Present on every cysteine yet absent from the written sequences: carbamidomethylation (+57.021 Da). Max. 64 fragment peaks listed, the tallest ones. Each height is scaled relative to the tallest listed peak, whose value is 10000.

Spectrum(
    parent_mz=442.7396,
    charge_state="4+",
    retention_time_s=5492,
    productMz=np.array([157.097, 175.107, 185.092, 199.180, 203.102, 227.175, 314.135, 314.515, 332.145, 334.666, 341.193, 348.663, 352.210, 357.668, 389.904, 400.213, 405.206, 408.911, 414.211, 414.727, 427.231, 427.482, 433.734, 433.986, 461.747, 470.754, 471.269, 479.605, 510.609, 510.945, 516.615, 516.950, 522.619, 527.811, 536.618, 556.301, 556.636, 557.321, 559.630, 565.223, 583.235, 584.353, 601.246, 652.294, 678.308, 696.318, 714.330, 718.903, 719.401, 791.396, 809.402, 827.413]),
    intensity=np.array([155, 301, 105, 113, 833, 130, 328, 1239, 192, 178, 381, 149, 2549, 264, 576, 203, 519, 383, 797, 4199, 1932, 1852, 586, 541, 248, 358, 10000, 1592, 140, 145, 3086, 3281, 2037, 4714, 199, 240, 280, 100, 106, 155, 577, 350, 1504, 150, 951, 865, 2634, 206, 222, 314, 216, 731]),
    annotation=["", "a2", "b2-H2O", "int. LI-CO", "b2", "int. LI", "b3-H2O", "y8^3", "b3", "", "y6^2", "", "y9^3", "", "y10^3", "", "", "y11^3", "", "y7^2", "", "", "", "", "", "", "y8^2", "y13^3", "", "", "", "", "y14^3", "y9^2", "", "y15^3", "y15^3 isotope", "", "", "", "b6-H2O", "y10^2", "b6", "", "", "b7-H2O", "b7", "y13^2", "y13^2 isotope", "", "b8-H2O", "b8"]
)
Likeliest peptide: TTEPN(+0.98)GLILFSHGKPR
Est. probability: 95%
Modifications: deamidation on N5; Calculated monoisotopic mass: 1766.9315 Da; Intensity explained: 70%; Backbone bonds with an ion: 9 of 15; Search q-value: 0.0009; From protein: Neurexin-1 (Nrxn1, Q9CS84); Neutral mass: 1766.929 Da; Order not fixed by the main ion series: P4-N5, S11-R16

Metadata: The sample was sourced from Mus musculus. Cross-linking mass spectrometry with the MS-cleavable cross-linker DSSO was used to map protein-protein interactions and complex architecture in synaptosome and microsome fractions from mouse hippocampus and cerebellum. Each preparation was fractionated by strong cation exchange and the later, higher-charged fractions were analysed by LC-MS. Recorded for this sample: run type: fraction series; strain: C57BL/6; material: hippocampus; extract: synaptosome fraction; treatment: DSSO cross-linking; fraction: SCX fraction 18. Protease: trypsin. The instrument was LTQ Orbitrap Elite, and the fragmentation method was CID.